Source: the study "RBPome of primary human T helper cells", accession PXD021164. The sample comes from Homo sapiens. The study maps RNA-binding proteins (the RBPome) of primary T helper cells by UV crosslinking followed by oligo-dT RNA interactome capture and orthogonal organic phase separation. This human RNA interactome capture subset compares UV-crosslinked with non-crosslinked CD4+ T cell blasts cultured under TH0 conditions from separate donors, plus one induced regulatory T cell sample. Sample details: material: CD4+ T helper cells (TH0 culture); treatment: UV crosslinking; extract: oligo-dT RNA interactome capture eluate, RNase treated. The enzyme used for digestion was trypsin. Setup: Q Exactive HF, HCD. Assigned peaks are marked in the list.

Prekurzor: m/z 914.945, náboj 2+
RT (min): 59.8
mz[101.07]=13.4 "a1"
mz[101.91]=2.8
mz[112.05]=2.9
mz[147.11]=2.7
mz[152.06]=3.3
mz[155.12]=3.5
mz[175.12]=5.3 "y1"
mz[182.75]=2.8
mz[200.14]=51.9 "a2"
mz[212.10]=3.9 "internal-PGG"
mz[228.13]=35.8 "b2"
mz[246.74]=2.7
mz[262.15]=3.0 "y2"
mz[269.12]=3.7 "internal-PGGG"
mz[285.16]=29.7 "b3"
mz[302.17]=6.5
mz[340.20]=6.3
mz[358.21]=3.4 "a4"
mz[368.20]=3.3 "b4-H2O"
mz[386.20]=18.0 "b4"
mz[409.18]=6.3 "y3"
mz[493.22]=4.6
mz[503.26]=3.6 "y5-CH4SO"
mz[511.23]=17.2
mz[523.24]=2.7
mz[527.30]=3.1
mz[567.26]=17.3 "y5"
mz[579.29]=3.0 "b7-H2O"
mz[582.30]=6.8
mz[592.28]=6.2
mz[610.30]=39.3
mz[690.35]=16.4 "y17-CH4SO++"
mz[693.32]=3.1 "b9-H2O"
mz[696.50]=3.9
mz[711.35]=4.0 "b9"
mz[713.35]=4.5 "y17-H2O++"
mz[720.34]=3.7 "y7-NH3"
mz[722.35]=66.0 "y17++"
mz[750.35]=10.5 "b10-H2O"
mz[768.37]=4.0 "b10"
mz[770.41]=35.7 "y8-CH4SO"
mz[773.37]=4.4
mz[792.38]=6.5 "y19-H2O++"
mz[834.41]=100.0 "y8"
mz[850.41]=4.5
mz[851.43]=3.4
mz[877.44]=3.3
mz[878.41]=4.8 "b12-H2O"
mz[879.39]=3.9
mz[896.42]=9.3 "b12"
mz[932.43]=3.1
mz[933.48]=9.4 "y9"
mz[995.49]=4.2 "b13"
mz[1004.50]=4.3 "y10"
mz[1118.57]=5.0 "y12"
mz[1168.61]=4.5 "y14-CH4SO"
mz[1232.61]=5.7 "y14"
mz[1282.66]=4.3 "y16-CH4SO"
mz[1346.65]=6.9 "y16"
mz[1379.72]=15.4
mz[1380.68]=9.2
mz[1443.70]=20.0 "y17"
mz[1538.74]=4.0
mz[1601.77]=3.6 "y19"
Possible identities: {"[Carbamidomethyl]-AVGTPGGGGGGAVPGISAM[Oxidation]SR": 0.40}